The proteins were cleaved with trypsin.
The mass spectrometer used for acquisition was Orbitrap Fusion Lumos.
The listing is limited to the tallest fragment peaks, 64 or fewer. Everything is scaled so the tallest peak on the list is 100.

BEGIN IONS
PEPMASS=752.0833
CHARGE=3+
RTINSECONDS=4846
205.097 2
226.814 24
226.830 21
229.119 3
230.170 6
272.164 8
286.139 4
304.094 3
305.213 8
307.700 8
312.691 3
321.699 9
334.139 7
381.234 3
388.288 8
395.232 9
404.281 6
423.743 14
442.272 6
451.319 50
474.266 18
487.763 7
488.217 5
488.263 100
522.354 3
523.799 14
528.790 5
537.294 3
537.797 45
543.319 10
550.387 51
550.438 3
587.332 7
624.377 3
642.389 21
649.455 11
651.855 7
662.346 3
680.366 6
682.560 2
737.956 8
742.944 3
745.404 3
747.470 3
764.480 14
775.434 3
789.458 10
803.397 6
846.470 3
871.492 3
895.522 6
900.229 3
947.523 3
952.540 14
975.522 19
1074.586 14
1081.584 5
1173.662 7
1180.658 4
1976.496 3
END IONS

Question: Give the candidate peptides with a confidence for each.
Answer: (tmtpro)-HTVFGEVVEGMDVVK(tmtpro)
Certainty: 99%

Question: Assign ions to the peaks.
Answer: b6 2+ = 488.263; y2 = 550.387; y1 = 451.319; b7 2+ = 537.797; b3 = 642.389; b6 = 975.522; y6 = 952.540; b5 2+ = 423.743; y4 = 764.480; b7 = 1074.586; y3 = 649.455; b4 = 789.458; b2 = 543.319; b3 2+ = 321.699; b4 2+ = 395.232; b2 2+ = 272.164; cleaved tag = 305.213; b8 2+ = 587.332; internal FGE = 334.139; b9 2+ = 651.855; b8 = 1173.662; b12 2+ = 803.397; b1 = 442.272; b10 2+ = 680.366; y5 = 895.522; y7 = 1081.584; b7-H2O 2+ = 528.790; internal GEV = 286.139; y8 = 1180.658; b3-H2O = 624.377; internal GMD = 304.094; b3-H2O 2+ = 312.691; a6 = 947.523; b5 = 846.470; internal EV = 229.119; internal FG = 205.097